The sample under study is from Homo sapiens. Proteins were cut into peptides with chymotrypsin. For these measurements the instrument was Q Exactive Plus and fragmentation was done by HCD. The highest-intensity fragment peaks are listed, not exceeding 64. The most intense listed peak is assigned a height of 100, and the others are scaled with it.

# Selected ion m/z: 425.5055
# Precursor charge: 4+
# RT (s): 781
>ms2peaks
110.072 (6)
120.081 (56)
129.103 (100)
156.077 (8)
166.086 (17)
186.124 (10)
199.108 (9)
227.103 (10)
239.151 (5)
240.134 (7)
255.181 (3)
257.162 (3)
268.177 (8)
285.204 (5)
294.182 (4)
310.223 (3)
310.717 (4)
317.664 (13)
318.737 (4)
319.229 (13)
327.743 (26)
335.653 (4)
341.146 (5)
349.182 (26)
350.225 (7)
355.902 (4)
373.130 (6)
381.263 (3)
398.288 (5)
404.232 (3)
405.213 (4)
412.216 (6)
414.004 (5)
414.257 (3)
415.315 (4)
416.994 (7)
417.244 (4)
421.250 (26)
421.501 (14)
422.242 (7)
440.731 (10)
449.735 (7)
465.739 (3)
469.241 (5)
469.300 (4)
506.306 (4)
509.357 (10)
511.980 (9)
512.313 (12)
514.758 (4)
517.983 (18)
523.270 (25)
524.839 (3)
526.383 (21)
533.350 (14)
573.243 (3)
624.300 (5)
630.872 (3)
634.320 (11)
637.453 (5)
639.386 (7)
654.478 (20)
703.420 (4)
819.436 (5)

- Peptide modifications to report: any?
  None.

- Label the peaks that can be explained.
  y1+ at 166.086; y2+ at 294.182; y3+ at 422.242; y5+ at 634.320; y5++ at 317.664; y7+ at 819.436; y9++ at 523.270; y9+++ at 349.182; b2+ at 285.204; b3+ at 398.288; b4+ at 526.383; b5+ at 654.478; b5++ at 327.743; b8++ at 469.300; b9++ at 533.350; b9+++ at 355.902; b11++ at 639.386; b12++ at 703.420; b13+++ at 511.980; y3-H2O+ at 404.232; y3-NH3+ at 405.213; y8-H2O++ at 465.739; y9-NH3++ at 514.758; b2-NH3+ at 268.177; b3-NH3+ at 381.263; b4-NH3+ at 509.357; b4-NH3++ at 255.181; b5-NH3+ at 637.453; b5-H2O++ at 318.737; b5-NH3++ at 319.229; b9-NH3++ at 524.839; b11-NH3++ at 630.872; precursor-NH3++++ at 421.250; internal GK at 186.124; internal PE-CO at 199.108; internal PE at 227.103; internal QK at 257.162; internal PDQ at 341.146; internal KPDQ at 469.241; internal PEGKPD at 624.300; imm F at 120.081; precursor-NH3++++ iso1 at 421.501; b13+++ iso1 at 512.313

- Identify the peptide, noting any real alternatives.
    KRIKKPEGKPDQKF (99%)

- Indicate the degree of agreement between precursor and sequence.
  Error -0.7 ppm vs. calculated m/z 425.5058.

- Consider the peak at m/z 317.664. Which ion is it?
  At m/z 317.664 the ion is y5++, which denotes the last 5 residues (PDQKF), charge 2+.